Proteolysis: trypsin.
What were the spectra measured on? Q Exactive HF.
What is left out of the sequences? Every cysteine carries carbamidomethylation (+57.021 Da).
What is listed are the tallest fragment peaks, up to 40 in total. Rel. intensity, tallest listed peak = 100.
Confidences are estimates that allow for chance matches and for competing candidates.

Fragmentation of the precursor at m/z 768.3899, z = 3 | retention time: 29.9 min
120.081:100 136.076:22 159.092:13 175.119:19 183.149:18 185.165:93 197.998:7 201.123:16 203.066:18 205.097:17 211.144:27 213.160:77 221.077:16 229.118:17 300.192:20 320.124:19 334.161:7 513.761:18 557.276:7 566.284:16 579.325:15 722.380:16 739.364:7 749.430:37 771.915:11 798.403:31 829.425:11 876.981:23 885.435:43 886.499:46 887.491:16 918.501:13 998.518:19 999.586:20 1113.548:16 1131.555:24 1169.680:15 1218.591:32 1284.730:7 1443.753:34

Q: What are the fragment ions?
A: 120.081 -> imm(F); 175.119 -> y1; 205.097 -> b2; 320.124 -> b3; 579.325 -> y5; 722.380 -> y13²⁺; 749.430 -> y7; 771.915 -> y14²⁺; 876.981 -> y16²⁺; 1169.680 -> y11; 1443.753 -> y13

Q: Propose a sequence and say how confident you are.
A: FGDSGSPLVCNGLIHGIASFVR 99%